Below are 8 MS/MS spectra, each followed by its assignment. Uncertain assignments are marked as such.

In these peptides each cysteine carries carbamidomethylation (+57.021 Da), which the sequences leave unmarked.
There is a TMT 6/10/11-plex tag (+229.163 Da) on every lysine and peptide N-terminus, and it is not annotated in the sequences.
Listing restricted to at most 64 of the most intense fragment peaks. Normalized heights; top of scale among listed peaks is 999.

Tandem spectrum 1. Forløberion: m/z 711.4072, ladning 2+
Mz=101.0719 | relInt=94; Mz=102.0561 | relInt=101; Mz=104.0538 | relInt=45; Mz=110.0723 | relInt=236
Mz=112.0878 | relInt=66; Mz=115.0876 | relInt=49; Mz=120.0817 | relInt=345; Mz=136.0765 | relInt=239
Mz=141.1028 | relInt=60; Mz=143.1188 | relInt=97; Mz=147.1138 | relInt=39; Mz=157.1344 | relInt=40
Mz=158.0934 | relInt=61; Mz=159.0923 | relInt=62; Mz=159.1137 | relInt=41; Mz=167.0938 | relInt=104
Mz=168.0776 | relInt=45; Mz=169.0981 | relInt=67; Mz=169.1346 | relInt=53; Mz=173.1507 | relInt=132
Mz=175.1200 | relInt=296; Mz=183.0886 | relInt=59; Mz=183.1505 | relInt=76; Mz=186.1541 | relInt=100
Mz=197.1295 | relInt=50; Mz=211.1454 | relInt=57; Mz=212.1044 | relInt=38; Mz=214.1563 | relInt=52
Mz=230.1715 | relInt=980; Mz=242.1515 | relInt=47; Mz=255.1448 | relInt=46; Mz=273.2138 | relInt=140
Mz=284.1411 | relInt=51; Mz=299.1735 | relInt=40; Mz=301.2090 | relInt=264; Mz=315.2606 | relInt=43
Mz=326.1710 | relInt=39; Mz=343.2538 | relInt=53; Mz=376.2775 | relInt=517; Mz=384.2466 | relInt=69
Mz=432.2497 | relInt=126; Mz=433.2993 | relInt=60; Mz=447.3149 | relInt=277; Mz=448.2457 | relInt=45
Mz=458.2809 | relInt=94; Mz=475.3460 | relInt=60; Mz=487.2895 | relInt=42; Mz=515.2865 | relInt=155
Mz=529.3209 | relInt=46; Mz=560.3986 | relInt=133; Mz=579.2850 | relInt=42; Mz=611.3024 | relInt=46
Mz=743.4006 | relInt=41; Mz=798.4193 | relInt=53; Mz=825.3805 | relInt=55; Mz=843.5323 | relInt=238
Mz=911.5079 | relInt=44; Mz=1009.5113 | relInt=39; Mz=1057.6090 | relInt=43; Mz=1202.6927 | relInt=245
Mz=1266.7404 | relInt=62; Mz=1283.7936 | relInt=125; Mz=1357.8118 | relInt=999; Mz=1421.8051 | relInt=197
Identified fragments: 376.2775: y1 +K, 447.3149: y2 +A, 560.3986: y3 +I, 843.5323: y5 +PW, 301.2090: b1 +A, 432.2497: b2 +M, 579.2850: b3 +M[+15.9949], 1057.6090: y7-CH4SO, 515.2865: b3-CH4SO, 798.4193: b5-CH4SO, 911.5079: b6-CH4SO, 273.2138: a1, 1421.8051: prec, 104.0538: imm M, 159.0923: imm W, 230.1715: tag ion
Proposed sequence: AMM[+15.9949]PWIAK
Conf.: 80%
Other candidates: AM[+15.9949]MPWIAK 20%
Too few site-determining ions to place the modification firmly.
Species: Cupriavidus necator

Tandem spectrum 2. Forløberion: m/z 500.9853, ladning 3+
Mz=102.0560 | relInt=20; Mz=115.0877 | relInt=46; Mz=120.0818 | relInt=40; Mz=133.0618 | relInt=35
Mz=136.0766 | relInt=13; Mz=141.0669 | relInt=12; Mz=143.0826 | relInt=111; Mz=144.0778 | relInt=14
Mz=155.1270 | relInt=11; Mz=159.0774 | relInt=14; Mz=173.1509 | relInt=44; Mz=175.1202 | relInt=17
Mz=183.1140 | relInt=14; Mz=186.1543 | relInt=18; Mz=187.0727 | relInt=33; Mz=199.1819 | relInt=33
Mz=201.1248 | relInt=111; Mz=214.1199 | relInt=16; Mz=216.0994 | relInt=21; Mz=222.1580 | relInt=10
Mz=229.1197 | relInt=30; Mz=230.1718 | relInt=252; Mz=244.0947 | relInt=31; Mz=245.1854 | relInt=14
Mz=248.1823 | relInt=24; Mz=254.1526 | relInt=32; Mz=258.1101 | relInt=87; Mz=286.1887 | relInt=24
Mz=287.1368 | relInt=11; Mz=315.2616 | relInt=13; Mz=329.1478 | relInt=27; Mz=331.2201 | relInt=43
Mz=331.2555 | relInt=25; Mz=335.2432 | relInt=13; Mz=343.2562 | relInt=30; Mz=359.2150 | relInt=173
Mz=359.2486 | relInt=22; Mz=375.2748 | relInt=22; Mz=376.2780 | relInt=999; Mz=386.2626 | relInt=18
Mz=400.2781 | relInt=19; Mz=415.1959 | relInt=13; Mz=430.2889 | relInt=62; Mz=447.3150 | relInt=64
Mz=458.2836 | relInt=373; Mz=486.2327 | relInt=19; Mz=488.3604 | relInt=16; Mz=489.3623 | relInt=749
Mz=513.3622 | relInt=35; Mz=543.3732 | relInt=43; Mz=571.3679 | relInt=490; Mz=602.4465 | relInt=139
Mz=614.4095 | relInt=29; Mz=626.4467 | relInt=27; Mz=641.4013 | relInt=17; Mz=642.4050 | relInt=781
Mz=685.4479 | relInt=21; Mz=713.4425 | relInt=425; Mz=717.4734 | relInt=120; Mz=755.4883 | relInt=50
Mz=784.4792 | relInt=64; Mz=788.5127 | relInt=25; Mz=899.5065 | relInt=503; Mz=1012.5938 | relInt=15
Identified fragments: 376.2780: y1 +K, 489.3623: y2 +L, 245.1854: y2^2, 602.4465: y3 +L, 717.4734: y4 +D, 788.5127: y5 +A, 359.2150: b1 +E, 458.2836: b2 +V, 571.3679: b3 +I, 642.4050: b4 +A, 713.4425: b5 +A, 784.4792: b6 +A, 899.5065: b7 +D, 1012.5938: b8 +L, 359.2486: y1-NH3, 331.2201: a1, 430.2889: a2, 543.3732: a3, 614.4095: a4, 685.4479: a5, 115.0877: int(AA-CO), 143.0826: int(AA), 159.0774: int(AD-CO), 187.0727: int(AD), 201.1248: int(DL-CO), 214.1199: int(AAA), 229.1197: int(DL), 258.1101: int(AAD), 329.1478: int(AAAD), 102.0560: imm E, 230.1718: tag ion
Proposed sequence: EVIAAADLLK
Conf.: 99%
Chemical formula: C63[13C]8H123N13[15N]2O19
Calculated mass: 1499.9329 Da
Species: Cupriavidus necator

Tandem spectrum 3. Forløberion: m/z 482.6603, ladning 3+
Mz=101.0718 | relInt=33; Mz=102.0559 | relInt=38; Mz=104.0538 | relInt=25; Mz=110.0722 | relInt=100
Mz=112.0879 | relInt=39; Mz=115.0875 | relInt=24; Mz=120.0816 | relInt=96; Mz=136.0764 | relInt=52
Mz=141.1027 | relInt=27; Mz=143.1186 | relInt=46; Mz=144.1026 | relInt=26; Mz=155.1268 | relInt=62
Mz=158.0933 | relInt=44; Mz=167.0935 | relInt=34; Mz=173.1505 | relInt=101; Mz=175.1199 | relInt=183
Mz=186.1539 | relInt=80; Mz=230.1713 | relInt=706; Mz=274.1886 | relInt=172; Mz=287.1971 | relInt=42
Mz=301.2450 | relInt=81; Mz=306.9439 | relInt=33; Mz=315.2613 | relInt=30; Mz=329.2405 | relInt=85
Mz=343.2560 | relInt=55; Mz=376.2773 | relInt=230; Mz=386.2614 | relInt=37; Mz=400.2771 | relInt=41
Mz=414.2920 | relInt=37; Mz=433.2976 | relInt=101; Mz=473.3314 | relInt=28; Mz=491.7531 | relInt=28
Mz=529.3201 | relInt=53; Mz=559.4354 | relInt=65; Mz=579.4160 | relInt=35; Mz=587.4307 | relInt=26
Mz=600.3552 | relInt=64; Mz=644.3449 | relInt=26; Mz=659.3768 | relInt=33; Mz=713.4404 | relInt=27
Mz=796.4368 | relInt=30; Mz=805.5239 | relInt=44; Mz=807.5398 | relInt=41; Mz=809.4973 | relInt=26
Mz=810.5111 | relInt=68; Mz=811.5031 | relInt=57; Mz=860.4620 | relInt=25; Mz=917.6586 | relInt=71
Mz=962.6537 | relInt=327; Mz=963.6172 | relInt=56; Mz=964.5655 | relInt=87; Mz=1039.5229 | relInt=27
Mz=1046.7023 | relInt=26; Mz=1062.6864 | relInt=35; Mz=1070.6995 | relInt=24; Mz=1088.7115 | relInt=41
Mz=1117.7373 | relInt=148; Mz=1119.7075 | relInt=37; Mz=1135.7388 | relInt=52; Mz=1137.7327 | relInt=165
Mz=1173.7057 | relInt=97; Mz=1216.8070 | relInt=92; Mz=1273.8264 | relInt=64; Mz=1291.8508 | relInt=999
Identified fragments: 376.2773: y1 +K, 917.6586: y4 +AIK, 1046.7023: y5 +E, 1117.7373: y6 +A, 329.2405: b1 +V, 400.2771: b2 +A, 529.3201: b3 +E, 600.3552: b4 +A, 713.4404: b5 +I, 1070.6995: b6 +K, 301.2450: a1, 102.0559: imm E, 230.1713: tag ion
Proposed sequence: VAEAIKK
Conf.: 90%
Chemical formula: C58[13C]12H123N12[15N]3O16
Calculated mass: 1444.9586 Da
Species: Cupriavidus necator

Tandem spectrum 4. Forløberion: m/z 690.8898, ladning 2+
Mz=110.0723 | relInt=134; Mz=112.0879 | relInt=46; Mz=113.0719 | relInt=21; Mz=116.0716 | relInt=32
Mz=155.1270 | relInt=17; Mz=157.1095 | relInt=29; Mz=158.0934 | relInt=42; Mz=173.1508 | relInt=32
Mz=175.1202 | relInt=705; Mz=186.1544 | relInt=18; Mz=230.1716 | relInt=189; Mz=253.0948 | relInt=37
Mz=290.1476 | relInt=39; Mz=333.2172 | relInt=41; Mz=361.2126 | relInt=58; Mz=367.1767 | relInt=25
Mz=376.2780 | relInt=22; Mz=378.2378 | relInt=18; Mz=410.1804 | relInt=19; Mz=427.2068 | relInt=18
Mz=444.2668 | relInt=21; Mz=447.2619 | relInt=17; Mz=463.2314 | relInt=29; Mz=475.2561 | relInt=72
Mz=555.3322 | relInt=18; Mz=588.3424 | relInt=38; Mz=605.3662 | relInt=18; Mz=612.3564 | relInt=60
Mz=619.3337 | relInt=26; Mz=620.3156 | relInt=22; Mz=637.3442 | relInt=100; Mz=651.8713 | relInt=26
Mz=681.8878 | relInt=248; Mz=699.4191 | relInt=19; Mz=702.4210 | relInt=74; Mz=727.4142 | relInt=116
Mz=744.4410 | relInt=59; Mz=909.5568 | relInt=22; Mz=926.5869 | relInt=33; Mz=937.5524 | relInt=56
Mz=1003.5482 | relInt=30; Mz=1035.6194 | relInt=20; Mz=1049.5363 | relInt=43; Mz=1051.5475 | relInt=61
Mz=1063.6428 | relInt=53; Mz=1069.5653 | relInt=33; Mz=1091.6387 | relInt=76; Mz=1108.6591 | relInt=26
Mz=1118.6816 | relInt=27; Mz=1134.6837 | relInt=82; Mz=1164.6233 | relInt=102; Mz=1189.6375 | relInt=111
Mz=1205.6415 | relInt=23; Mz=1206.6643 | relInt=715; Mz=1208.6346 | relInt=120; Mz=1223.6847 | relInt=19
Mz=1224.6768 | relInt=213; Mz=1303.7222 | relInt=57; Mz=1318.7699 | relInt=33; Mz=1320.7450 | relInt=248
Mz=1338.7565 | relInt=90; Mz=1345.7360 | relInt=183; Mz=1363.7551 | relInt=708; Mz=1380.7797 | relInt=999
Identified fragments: 175.1202: y1 +R, 290.1476: y2 +D, 427.2068: y3 +H, 637.3442: y5 +PL, 361.2126: b1 +M, 475.2561: b2 +N, 588.3424: b3 +L, 744.4410: b4 +R, 1091.6387: b7 +PLH, 1206.6643: b8 +D, 157.1095: y1-H2O, 158.0934: y1-NH3, 410.1804: y3-NH3, 619.3337: y5-H2O, 620.3156: y5-NH3, 1003.5482: y8-NH3, 727.4142: b4-NH3, 937.5524: b6-NH3, 1189.6375: b8-NH3, 333.2172: a1, 447.2619: a2, 1063.6428: a7, 681.8878: prec-H2O^2, 1380.7797: prec, 253.0948: int(HD), 463.2314: int(PLHD), 110.0723: imm H, 112.0879: imm R-NH3, 230.1716: tag ion
Proposed sequence: MNLRPLHDR
Conf.: 95%
Other candidates: MNIRPLHDR 5%
Leucine and isoleucine cannot be told apart here.
Chemical formula: C56[13C]4H102N19[15N]O15S
Calculated mass: 1379.7659 Da
Species: Cupriavidus necator

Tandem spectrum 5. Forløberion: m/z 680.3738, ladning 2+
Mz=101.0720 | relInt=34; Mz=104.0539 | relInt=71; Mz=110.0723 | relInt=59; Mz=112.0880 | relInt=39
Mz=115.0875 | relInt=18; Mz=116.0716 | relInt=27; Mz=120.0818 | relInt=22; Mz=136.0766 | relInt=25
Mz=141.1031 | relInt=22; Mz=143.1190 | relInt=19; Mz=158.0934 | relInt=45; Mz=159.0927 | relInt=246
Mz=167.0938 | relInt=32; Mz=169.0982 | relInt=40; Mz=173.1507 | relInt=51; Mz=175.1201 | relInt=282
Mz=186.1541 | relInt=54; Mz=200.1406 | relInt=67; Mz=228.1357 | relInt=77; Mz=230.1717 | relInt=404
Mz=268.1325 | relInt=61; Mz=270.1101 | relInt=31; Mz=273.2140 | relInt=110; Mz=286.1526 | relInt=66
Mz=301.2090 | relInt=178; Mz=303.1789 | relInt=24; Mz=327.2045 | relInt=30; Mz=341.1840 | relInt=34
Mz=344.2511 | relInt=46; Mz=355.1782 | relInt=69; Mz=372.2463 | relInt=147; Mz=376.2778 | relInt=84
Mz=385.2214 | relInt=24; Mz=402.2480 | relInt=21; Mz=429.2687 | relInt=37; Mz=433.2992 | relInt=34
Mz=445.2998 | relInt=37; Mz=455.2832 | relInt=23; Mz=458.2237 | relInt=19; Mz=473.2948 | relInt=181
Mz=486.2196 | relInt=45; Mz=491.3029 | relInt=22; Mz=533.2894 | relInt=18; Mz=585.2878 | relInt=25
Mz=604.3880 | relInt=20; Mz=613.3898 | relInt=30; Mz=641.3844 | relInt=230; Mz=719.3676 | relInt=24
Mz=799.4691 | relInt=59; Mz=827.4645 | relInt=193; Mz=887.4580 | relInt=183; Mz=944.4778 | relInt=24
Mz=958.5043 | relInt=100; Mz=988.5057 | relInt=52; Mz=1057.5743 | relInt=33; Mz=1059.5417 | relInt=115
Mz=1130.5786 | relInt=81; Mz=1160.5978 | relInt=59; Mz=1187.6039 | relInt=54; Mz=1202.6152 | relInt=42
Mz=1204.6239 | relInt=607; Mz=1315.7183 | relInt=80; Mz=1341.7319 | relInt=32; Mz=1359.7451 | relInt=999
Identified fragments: 175.1201: y1 +R, 303.1789: y2 +Q, 402.2480: y3 +V, 533.2894: y4 +M, 719.3676: y5 +W, 887.4580: y7 +PA, 988.5057: y8 +T, 1059.5417: y9 +A, 301.2090: b1 +A, 372.2463: b2 +A, 473.2948: b3 +T, 641.3844: b5 +PA, 827.4645: b6 +W, 958.5043: b7 +M, 1057.5743: b8 +V, 158.0934: y1-NH3, 286.1526: y2-NH3, 385.2214: y3-NH3, 455.2832: b3-H2O, 273.2140: a1, 344.2511: a2, 445.2998: a3, 613.3898: a5, 799.4691: a6, 1359.7451: prec, 141.1031: int(PA-CO), 169.0982: int(PA), 200.1406: int(VQ-CO), 228.1357: int(VQ), 341.1840: int(ATPA), 355.1782: int(PAW), 486.2196: int(PAWM), 585.2878: int(PAWMV), 101.0720: imm Q, 104.0539: imm M, 112.0880: imm R-NH3, 159.0927: imm W, 230.1717: tag ion
Proposed sequence: AATPAWMVQR
Conf.: 99%
Chemical formula: C58[13C]4H99N16[15N]O15S
Calculated mass: 1358.7332 Da
Species: Cupriavidus necator

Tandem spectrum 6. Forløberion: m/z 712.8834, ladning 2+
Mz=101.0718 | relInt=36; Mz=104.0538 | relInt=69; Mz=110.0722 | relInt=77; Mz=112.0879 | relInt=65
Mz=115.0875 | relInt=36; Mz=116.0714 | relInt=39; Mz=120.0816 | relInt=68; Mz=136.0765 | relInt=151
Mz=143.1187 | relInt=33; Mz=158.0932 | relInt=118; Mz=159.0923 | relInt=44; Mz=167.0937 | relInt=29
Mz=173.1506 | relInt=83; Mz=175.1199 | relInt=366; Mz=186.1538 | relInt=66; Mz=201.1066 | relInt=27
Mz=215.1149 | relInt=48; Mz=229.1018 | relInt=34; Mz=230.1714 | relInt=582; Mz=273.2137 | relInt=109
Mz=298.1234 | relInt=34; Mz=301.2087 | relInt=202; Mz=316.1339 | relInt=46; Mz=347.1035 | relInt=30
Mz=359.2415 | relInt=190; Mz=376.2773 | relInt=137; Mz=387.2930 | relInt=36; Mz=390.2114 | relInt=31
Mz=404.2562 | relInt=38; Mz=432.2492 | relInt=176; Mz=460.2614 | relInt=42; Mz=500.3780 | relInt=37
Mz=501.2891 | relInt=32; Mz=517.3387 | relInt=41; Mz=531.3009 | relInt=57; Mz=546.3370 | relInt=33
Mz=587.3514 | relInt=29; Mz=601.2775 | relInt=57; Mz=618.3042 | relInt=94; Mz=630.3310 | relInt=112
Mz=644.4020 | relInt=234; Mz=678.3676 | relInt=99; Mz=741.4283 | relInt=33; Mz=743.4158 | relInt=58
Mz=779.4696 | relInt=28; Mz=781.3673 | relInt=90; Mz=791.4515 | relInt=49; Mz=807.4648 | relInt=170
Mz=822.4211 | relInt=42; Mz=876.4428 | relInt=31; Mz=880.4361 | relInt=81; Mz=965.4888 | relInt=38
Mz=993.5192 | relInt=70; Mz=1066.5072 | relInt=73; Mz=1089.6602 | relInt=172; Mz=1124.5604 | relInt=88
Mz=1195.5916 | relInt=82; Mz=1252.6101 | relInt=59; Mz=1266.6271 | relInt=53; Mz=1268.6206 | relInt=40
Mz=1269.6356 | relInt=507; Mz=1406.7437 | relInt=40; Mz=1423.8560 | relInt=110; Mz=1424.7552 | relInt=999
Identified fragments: 175.1199: y1 +R, 390.2114: y4 +SAG, 618.3042: y6 +PM, 781.3673: y7 +Y, 880.4361: y8 +V, 993.5192: y9 +L, 1124.5604: y10 +M, 301.2087: b1 +A, 432.2492: b2 +M, 644.4020: b4 +LV, 807.4648: b5 +Y, 158.0932: y1-NH3, 215.1149: y2-NH3, 601.2775: y6-NH3, 273.2137: a1, 404.2562: a2, 517.3387: a3, 779.4696: a5, 1424.7552: prec, 298.1234: int(PMS-H2O), 316.1339: int(PMS), 104.0538: imm M, 112.0879: imm R-NH3, 136.0765: imm Y, 230.1714: tag ion
Proposed sequence: AMLVYPMSAGR
Conf.: 99%
Chemical formula: C60[13C]4H106N15[15N]O16S2
Calculated mass: 1423.7519 Da
Species: Cupriavidus necator

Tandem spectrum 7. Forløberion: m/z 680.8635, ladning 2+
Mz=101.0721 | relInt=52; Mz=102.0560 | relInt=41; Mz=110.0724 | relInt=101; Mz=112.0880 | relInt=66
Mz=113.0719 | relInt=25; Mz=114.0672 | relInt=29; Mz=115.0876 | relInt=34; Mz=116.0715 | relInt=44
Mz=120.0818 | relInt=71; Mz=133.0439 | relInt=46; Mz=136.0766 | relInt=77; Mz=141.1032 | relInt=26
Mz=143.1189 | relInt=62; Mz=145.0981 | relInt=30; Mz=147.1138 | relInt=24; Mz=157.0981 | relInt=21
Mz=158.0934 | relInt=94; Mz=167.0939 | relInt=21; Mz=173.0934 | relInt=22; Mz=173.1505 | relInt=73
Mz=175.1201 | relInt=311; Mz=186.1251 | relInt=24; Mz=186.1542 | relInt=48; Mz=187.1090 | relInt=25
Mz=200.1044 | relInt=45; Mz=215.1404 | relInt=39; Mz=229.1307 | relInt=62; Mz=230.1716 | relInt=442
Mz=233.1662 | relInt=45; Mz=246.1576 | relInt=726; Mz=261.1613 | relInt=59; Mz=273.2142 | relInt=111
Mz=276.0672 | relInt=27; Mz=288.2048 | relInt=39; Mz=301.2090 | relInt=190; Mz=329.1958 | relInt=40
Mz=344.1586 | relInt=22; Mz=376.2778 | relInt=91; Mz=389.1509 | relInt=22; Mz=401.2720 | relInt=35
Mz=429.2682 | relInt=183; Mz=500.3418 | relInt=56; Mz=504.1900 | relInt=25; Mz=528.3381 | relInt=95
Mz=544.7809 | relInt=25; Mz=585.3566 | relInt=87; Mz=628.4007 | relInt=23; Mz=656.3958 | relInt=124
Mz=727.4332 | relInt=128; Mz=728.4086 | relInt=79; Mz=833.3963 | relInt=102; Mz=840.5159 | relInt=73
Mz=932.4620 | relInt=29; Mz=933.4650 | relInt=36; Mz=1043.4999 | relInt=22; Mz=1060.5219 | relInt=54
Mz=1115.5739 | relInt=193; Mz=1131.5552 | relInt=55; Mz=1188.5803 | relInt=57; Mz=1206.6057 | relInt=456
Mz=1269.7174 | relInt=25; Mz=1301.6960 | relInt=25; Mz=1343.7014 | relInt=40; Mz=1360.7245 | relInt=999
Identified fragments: 175.1201: y1 +R, 246.1576: y2 +A, 833.3963: y8, 932.4620: y9 +V, 1060.5219: y10 +Q, 301.2090: b1 +A, 429.2682: b2 +Q, 528.3381: b3 +V, 585.3566: b4 +G, 656.3958: b5 +A, 727.4332: b6 +A, 840.5159: b7 +L, 1115.5739: b9 +CD, 158.0934: y1-NH3, 229.1307: y2-NH3, 344.1586: y3-NH3, 504.1900: y4-NH3, 1043.4999: y10-NH3, 273.2142: a1, 401.2720: a2, 500.3418: a3, 628.4007: a5, 1360.7245: prec, 157.0981: int(VG), 200.1044: int(GAA), 276.0672: int(CD), 389.1509: int(LCD), 101.0721: imm Q, 112.0880: imm R-NH3, 133.0439: imm C(cam), 230.1716: tag ion
Proposed sequence: AQVGAALCDAR
Conf.: 99%
Chemical formula: C53[13C]4H98N17[15N]O18S
Calculated mass: 1359.7132 Da
Species: Cupriavidus necator

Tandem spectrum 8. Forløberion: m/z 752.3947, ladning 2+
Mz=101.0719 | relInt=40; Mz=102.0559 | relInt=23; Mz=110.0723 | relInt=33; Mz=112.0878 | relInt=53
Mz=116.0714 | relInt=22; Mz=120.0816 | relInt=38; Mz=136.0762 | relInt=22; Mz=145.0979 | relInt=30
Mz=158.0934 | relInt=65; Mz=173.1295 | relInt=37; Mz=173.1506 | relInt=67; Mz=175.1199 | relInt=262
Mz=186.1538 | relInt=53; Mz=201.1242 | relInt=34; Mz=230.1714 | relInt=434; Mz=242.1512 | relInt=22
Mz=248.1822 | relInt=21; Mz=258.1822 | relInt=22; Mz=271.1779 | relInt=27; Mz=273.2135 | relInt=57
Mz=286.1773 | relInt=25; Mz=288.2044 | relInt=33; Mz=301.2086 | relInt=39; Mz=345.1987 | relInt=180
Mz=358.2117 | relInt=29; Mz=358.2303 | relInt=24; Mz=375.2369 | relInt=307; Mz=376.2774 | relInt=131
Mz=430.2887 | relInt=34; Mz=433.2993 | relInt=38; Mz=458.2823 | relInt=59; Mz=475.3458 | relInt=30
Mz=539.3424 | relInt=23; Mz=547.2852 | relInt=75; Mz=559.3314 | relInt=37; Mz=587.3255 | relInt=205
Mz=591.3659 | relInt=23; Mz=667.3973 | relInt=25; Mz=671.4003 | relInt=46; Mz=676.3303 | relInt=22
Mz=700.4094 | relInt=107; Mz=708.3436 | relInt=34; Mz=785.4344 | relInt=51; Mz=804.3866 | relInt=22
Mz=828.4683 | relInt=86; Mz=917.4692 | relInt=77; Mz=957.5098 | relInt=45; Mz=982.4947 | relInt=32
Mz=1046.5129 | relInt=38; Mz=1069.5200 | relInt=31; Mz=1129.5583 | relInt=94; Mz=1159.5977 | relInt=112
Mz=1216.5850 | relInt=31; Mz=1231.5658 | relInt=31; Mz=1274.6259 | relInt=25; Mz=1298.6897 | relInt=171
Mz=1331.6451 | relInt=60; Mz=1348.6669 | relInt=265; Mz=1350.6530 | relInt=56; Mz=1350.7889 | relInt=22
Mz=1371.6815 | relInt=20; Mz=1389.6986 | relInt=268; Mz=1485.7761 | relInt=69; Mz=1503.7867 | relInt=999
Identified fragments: 175.1199: y1 +R, 288.2044: y2 +L, 375.2369: y3 +S, 547.2852: y5 +GD, 676.3303: y6 +E, 804.3866: y7 +Q, 917.4692: y8 +L, 1046.5129: y9 +E, 1159.5977: y10 +L, 345.1987: b1 +D, 458.2823: b2 +L, 587.3255: b3 +E, 700.4094: b4 +L, 828.4683: b5 +Q, 957.5098: b6 +E, 1129.5583: b8 +GD, 1216.5850: b9 +S, 158.0934: y1-NH3, 271.1779: y2-NH3, 358.2117: y3-NH3, 430.2887: a2, 559.3314: a3, 1503.7867: prec, 101.0719: imm Q, 102.0559: imm E, 112.0878: imm R-NH3, 230.1714: tag ion
Proposed sequence: DLELQEGDSLR
Conf.: 99%
Chemical formula: C60[13C]4H107N16[15N]O24
Calculated mass: 1502.7779 Da
Species: Cupriavidus necator

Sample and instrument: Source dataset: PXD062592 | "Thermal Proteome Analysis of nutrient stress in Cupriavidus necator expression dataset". The biological source of the sample is Cupriavidus necator H16. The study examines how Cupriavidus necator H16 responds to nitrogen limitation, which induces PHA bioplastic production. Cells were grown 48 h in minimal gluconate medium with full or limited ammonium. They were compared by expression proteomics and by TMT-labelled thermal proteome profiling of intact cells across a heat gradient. The proteins had been digested by trypsin. Tandem mass spectra were obtained on Q Exactive. Processing: isotope clusters collapsed and converted to charge 1; other peaks left as measured.